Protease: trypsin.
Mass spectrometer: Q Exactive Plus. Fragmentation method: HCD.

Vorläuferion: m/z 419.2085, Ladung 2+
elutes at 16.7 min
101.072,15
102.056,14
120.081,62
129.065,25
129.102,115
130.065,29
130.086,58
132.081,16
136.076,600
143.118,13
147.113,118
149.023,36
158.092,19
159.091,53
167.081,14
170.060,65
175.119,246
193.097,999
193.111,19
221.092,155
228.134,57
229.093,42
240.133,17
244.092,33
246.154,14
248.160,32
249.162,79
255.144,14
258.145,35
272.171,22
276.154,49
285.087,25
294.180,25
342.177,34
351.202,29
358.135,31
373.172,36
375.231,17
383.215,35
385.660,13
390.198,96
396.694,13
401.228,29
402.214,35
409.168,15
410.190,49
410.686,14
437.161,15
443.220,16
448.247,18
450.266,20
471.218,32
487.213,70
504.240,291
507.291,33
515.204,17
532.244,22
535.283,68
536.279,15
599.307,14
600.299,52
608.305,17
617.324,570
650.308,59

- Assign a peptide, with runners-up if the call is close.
  GYLNNEK
P(correct): 0.99

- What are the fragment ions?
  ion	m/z
imm. E	102.056
y_1-18	129.102
y_1-17	130.086
imm. Y	136.076
y_1	147.113
a_2	193.097
b_2	221.092
int. LN	228.134
int. NN	229.093
int. NE	244.092
y_2-18	258.145
y_2	276.154
int. LNN	342.177
int. NNE	358.135
y_3-17	373.172
y_3	390.198
int. LNNE	471.218
y_4-17	487.213
y_4	504.240
y_5-17	600.299
y_5	617.324

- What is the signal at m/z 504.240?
  The peak at m/z 504.240 is assigned to y_4, which represents the last 4 residues (NNEK), charge 1+.

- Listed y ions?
  y1, y2, y3, y4 and y5.

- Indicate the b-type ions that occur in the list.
  b2.

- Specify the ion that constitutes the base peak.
  m/z 193.097 is a_2: the first 2 residues (GY), charge 1+, minus CO.